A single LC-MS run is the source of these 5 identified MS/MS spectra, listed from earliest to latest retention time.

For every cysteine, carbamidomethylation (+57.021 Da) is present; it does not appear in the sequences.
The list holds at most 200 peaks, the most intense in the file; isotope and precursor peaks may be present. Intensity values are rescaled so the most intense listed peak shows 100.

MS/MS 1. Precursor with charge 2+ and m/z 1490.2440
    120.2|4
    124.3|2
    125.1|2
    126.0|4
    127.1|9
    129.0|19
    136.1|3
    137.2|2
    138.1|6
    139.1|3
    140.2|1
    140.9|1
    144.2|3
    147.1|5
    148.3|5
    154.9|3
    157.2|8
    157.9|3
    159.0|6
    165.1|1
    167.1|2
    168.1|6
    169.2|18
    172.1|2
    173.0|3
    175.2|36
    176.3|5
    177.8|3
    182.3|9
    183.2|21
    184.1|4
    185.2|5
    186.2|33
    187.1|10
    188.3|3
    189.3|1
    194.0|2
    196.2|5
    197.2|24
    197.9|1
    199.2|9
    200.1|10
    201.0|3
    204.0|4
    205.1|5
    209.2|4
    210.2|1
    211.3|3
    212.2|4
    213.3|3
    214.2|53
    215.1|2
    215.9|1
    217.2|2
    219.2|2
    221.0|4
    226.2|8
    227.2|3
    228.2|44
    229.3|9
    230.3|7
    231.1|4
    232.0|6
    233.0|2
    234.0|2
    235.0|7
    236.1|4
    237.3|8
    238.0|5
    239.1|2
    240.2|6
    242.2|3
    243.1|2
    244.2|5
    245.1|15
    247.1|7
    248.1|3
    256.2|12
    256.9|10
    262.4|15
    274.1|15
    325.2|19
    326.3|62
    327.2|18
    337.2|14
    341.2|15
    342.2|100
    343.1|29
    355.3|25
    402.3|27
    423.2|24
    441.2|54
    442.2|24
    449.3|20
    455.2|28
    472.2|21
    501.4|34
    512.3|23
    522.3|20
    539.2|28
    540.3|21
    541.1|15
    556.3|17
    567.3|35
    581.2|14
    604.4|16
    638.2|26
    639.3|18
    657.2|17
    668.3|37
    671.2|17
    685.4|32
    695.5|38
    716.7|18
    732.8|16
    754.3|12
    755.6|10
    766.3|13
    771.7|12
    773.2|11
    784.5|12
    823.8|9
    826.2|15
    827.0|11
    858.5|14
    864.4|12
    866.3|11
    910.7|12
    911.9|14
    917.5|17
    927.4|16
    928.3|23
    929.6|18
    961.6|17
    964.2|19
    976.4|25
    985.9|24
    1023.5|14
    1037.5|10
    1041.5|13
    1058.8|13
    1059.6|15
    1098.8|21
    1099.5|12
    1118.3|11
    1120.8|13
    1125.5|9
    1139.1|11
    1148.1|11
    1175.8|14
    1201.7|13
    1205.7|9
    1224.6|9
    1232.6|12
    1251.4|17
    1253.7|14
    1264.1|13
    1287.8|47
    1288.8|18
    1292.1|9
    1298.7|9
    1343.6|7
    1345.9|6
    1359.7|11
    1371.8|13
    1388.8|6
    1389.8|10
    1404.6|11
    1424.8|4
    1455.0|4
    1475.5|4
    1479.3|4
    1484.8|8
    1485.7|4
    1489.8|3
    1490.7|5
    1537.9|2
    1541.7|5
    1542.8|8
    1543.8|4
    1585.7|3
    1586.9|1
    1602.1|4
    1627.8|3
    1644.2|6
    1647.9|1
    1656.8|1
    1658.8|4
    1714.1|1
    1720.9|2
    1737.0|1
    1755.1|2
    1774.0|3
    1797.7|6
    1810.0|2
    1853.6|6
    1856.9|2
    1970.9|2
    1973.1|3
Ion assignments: 175.2 y(1); 274.1 y(2); 402.3 y(3); 501.4 y(4); 695.5 y(6); 858.5 y(7); 929.6 y(8); 1201.7 y(11); 1484.8 y(14); 771.7 y(15)++; 1148.1 y(22)++; 214.2 b(2); 342.2 b(3); 441.2 b(4); 556.3 b(5); 685.4 b(6); 1224.6 b(11); 157.2 y(1)-H2O; 256.2 y(2)-H2O; 196.2 b(2)-H2O; 197.2 b(2)-NH3; 325.2 b(3)-NH3; 539.2 b(5)-NH3; 668.3 b(6)-NH3; 864.4 b(8)-NH3; 186.2 a(2); 136.1 Y immonium; 1485.7 y(14) isotope
Peptide: NVQVDEPVEITITGPGEGNTAYGHVQVR
Match confidence: 0.99
PTMs: none | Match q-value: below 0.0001

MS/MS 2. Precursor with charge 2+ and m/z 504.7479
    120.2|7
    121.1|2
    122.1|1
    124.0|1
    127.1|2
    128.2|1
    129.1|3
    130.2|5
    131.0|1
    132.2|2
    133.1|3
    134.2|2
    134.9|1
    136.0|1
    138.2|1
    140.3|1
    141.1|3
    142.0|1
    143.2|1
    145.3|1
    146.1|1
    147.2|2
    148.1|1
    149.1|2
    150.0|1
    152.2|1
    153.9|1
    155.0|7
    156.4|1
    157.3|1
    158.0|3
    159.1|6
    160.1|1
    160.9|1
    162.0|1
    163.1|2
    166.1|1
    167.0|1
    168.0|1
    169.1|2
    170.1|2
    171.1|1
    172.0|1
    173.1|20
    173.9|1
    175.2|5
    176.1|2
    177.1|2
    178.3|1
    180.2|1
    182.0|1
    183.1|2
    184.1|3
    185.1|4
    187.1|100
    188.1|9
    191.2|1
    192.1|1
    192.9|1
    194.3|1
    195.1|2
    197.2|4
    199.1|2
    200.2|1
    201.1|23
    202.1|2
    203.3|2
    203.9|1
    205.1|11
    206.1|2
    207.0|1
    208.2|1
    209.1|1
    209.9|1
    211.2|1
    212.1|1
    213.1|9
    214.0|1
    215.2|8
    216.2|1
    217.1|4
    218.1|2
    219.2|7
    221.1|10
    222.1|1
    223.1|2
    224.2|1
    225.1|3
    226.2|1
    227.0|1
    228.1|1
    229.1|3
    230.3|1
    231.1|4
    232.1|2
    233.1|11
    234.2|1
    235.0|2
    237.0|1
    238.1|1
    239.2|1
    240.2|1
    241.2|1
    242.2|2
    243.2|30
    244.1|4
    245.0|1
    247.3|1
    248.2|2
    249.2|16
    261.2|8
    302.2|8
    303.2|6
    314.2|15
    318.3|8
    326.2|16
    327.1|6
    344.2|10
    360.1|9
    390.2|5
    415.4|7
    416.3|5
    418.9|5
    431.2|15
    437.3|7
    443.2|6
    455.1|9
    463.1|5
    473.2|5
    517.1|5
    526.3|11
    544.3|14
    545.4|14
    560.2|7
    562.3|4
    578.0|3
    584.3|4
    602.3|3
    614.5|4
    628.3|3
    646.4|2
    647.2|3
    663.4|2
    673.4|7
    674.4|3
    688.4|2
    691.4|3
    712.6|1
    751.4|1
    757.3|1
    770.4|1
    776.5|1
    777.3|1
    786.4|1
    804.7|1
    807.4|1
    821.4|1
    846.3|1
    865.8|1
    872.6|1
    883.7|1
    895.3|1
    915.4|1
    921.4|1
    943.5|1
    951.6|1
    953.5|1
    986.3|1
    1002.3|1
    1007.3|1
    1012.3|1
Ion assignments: 205.1 y(2); 318.3 y(3); 201.1 b(2); 314.2 b(3); 443.2 b(4); 544.3 b(5); 691.4 b(6); 187.1 y(2)-H2O; 526.3 b(5)-H2O; 673.4 b(6)-H2O; 173.1 a(2); 663.4 a(6); 120.2 F immonium; 674.4 b(6)-H2O isotope
Peptide: AELETFIEG
Match confidence: 0.99
PTMs: none | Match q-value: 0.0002

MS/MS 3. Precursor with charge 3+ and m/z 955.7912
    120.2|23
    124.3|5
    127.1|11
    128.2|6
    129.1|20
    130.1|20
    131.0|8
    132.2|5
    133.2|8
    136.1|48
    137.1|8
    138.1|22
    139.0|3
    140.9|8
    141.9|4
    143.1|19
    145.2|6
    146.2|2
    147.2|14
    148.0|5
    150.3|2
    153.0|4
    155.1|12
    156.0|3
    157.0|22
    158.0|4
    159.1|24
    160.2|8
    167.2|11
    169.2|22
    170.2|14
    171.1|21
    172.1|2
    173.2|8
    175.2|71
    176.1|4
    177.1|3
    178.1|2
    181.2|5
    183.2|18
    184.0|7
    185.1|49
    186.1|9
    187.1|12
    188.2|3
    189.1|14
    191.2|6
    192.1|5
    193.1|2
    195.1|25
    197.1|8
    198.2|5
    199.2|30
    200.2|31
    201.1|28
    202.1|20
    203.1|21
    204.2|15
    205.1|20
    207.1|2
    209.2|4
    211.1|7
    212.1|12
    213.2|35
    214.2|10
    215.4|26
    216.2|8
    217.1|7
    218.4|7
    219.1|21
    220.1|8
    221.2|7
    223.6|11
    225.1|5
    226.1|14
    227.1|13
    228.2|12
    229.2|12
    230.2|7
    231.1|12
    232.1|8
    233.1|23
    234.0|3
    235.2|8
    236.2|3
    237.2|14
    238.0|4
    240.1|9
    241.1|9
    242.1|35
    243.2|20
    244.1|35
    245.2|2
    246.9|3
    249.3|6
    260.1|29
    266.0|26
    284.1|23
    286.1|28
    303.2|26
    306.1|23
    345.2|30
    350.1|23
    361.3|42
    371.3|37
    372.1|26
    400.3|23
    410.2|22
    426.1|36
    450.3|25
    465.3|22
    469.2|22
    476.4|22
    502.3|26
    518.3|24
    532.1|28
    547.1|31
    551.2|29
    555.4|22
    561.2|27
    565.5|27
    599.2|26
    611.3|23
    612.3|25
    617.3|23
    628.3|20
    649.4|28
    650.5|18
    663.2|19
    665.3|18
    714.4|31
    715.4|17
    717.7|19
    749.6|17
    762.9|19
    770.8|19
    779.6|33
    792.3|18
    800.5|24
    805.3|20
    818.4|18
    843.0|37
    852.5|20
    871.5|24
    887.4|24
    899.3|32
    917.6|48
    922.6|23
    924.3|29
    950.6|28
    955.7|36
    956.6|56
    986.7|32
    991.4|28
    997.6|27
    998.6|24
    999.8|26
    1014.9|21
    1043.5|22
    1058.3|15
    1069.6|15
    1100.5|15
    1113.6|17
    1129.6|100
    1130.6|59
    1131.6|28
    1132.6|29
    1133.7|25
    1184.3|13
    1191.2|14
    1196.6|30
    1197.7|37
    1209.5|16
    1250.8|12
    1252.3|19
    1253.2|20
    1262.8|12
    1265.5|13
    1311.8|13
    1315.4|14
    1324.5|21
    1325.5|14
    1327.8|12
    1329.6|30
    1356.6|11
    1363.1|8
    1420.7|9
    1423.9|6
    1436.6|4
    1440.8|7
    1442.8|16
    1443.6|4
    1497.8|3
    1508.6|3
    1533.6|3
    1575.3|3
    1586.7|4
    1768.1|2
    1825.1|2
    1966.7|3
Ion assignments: 175.2 y(1); 185.1 y(3)++; 1129.6 y(10); 565.5 y(10)++; 1329.6 y(12); 1442.8 y(13); 195.1 b(2); 266.0 b(3); 215.4 b(4)++; 628.3 b(7); 800.5 b(9); 899.3 b(10); 1209.5 b(12); 1324.5 b(13); 1423.9 b(14); 917.6 y(8) or b(18)++; 120.2 F immonium; 136.1 Y immonium; 1130.6 y(10) isotope; 1325.5 b(13) isotope; 1443.6 y(13) isotope
Peptide: GHAYAAGGDVYFDVLSLPDYGQLSGHR
Match confidence: 0.99
PTMs: none | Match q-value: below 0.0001

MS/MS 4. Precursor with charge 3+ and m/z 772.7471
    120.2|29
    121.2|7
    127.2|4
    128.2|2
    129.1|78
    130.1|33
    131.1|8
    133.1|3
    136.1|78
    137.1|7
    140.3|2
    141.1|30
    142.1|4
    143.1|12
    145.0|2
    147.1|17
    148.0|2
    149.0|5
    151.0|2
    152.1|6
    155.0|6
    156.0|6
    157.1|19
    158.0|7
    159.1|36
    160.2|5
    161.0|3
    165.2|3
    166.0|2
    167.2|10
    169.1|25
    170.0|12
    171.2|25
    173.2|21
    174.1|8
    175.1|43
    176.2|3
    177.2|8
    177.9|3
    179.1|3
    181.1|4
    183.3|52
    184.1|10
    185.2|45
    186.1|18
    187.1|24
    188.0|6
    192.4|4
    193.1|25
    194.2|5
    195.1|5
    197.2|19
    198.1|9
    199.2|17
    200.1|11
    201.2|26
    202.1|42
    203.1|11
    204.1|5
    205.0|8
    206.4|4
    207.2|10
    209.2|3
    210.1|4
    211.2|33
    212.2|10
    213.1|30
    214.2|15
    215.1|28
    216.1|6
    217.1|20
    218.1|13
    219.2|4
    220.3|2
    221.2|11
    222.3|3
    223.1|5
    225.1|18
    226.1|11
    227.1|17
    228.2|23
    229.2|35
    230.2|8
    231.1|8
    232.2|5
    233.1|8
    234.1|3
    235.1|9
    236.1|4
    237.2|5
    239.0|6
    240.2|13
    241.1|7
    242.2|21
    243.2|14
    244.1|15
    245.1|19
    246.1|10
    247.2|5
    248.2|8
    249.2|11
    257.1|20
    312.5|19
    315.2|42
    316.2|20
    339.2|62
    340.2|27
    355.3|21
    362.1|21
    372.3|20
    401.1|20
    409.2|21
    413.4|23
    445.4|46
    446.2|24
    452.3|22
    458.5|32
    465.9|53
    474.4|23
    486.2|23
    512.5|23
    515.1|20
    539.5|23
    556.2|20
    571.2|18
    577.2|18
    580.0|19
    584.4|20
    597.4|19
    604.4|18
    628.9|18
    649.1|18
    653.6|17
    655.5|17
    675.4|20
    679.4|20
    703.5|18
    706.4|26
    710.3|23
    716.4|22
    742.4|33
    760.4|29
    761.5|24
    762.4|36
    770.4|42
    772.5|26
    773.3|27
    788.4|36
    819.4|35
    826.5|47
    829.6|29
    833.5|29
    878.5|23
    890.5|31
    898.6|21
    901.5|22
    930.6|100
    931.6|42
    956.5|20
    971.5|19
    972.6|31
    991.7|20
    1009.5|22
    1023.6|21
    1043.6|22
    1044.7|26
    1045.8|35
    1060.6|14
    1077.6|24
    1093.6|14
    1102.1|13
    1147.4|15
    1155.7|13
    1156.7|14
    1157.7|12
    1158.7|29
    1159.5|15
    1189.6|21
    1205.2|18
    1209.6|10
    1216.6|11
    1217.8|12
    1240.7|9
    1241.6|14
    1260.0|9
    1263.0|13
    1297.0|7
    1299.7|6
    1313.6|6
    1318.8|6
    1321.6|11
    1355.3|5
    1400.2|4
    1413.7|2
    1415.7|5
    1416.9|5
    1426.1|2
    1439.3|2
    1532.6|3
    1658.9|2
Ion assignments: 147.1 y(1); 762.4 y(8); 833.5 y(9); 930.6 y(10); 465.9 y(10)++; 1077.6 y(11); 539.5 y(11)++; 1318.8 y(13); 1415.7 y(14); 202.1 b(2); 315.2 b(3); 788.4 b(8); 901.5 b(9); 742.4 b(14)++; 129.1 y(1)-H2O; 242.2 y(2)-H2O; 770.4 b(8)-H2O; 1093.6 b(11)-H2O; 760.4 a(8); 120.2 F immonium; 931.6 y(10) isotope
Peptide: SNLIGM(ox)GVIPLQFPAGESAASLK
Match confidence: 0.99
PTMs: oxidation on M6 | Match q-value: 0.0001

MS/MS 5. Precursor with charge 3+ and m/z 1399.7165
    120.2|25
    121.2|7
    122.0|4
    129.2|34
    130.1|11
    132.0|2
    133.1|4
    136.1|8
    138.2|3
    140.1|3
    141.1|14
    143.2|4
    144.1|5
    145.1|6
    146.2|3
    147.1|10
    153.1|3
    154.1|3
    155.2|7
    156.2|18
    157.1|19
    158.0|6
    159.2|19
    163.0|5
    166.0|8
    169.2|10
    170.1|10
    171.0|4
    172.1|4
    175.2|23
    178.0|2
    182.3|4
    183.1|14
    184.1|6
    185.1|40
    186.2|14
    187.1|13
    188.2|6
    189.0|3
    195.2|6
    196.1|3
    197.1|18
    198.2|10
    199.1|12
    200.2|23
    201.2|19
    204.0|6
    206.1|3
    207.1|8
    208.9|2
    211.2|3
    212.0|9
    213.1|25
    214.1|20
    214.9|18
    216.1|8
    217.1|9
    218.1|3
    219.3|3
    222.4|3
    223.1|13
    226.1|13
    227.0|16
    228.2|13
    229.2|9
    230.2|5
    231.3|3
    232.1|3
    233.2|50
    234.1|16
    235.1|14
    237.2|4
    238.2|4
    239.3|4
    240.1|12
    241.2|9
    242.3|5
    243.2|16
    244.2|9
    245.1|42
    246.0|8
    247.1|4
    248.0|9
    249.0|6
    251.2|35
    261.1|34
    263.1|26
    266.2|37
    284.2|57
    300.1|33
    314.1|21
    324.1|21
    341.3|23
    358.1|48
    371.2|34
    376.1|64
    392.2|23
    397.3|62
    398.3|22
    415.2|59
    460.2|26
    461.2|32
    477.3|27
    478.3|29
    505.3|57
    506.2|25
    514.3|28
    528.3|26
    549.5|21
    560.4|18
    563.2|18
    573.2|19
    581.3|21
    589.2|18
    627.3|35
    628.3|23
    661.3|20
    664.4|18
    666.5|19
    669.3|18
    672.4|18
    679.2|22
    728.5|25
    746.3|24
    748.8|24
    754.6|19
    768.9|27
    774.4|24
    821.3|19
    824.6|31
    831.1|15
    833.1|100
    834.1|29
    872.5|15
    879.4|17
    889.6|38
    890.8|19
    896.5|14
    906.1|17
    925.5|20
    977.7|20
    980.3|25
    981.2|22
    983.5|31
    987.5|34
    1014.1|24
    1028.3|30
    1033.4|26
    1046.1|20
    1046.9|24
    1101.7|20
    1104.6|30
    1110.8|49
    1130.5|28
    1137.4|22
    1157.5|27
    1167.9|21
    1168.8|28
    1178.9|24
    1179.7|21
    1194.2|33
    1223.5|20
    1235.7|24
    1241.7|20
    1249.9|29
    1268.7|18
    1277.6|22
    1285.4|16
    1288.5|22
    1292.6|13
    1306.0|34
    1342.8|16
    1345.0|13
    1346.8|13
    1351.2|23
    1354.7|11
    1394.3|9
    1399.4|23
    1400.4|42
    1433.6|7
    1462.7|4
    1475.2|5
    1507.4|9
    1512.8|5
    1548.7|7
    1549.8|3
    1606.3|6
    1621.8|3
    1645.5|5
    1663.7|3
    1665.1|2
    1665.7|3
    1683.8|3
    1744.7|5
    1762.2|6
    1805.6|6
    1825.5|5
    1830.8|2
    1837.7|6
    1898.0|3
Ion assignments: 147.1 y(1); 284.2 y(2); 397.3 y(3); 199.1 y(3)++; 889.6 y(15)++; 1046.1 y(18)++; 1167.9 y(20)++; 1306.0 y(22)++; 1548.7 y(27)++; 1194.2 y(32)+++; 261.1 b(2); 376.1 b(3); 505.3 b(4); 774.4 b(7); 987.5 b(9); 1110.8 b(20)++; 129.2 y(1)-H2O; 266.2 y(2)-H2O; 243.2 b(2)-H2O; 358.1 b(3)-H2O; 1683.8 b(16)-NH3; 233.2 a(2); 477.3 a(4); 833.1 y(14)++ or y(21)+++; 1351.2 b(25)++ or b(36)+++; 120.2 F immonium; 136.1 Y immonium; 398.3 y(3) isotope; 506.2 b(4) isotope
Peptide: LFDELGVNVNNGLSDLYDKIEALPASQREEIIEDLHK
Match confidence: 0.99
PTMs: none | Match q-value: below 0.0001

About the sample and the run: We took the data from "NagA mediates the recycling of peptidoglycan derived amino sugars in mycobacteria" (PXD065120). The sample was obtained from Mycolicibacterium smegmatis. Recorded for this sample: material: whole cells; medium: Middlebrook 7H9; time: mid-exponential phase (OD600 0.8); genotype: wild type. Digestion was done with trypsin. MS used: Orbitrap Fusion. MS2 resolution: low (0.5 m/z tolerance).